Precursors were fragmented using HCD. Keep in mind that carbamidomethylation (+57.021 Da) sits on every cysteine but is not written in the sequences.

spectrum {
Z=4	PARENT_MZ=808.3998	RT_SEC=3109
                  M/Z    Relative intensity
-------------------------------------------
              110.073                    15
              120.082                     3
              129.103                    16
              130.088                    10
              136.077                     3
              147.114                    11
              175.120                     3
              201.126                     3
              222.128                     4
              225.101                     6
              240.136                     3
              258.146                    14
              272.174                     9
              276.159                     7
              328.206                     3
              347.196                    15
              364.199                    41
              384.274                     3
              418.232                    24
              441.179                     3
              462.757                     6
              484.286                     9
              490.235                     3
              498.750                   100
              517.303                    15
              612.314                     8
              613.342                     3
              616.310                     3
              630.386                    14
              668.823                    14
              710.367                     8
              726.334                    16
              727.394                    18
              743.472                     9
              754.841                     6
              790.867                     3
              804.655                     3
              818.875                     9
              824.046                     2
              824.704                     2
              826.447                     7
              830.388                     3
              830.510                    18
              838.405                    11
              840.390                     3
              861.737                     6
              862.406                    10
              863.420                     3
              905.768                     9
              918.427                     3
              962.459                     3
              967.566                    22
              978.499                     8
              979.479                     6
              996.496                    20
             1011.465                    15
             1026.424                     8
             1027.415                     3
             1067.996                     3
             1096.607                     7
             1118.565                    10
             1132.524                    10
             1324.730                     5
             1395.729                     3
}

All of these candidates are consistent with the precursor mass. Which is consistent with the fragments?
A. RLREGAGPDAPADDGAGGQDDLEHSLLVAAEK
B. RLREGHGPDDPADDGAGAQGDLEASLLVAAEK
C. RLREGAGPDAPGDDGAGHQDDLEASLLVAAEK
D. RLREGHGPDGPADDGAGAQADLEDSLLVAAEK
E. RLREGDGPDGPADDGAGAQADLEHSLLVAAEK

Choice E, RLREGDGPDGPADDGAGAQADLEHSLLVAAEK. Matching the b and y ions to the spectrum gives 15 for A, 9 for B, 8 for C, 8 for D and 25 for E.

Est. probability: 98%
Labelled peaks: 110.073: immonium H | 129.103: y1-H2O | 130.088: y1-NH3 | 147.114: y1 | 201.126: SL internal | 225.101: HS internal | 258.146: y2-H2O | 276.159: y2 | 347.196: y3 | 364.199: b6(2+) | 418.232: y4 | 484.286: y9(2+) | 490.235: b9-NH3(2+) | 498.750: b9(2+) | 517.303: y5 | 630.386: y6 | 668.823: b13(2+) | 710.367: b6-NH3 | 726.334: b14(2+) | 727.394: b6 | 743.472: y7 | 754.841: b15(2+) | 818.875: b17(2+) | 826.447: y16(2+) | 830.510: y8 | 918.427: b19(2+) | 967.566: y9 | 979.479: b9-NH3 | 996.496: b9 | 1011.465: b21(2+) | 1067.996: b22(2+) | 1096.607: y10 | 1132.524: b23(2+) | 1324.730: y12